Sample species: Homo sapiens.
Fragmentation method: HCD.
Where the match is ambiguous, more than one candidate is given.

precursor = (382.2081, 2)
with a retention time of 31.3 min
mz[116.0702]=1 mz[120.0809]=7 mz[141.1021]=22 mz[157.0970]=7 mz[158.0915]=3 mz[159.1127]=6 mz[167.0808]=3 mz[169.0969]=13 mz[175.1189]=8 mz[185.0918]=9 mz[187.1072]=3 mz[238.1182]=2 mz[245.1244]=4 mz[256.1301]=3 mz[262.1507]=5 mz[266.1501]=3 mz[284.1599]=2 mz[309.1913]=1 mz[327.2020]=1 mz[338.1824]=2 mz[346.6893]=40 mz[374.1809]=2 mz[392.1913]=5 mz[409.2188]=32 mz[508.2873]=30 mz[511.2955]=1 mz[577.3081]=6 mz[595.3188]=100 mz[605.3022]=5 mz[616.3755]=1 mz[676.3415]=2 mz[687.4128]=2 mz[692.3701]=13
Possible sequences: {"APSVFSR": "secure"}
Chemical formula: C34H54N10O10 | Monoisotopic mass: 762.4024 Da | Share of listed intensity explained: 94% | Protein's organism: Homo sapiens | Residues whose order the peaks leave open: none
Explained peaks: 595.3188 is y5 | 346.6893 is y6^2+ | 409.2188 is y3 | 508.2873 is y4 | 141.1021 is a2 | 169.0969 is b2 | 692.3701 is y6 | 185.0918 is internal-PS | 175.1189 is y1 | 120.0809 is imm. F | 157.0970 is internal-PS-CO | 159.1127 is internal-SV-CO | 577.3081 is y5-H2O | 392.1913 is y3-NH3 | 262.1507 is y2 | 245.1244 is y2-NH3 | 167.0808 is internal-PS-H2O | 266.1501 is internal-PSV-H2O | 256.1301 is b3 | 158.0915 is y1-NH3 | 187.1072 is internal-SV | 238.1182 is b3-H2O | 284.1599 is internal-PSV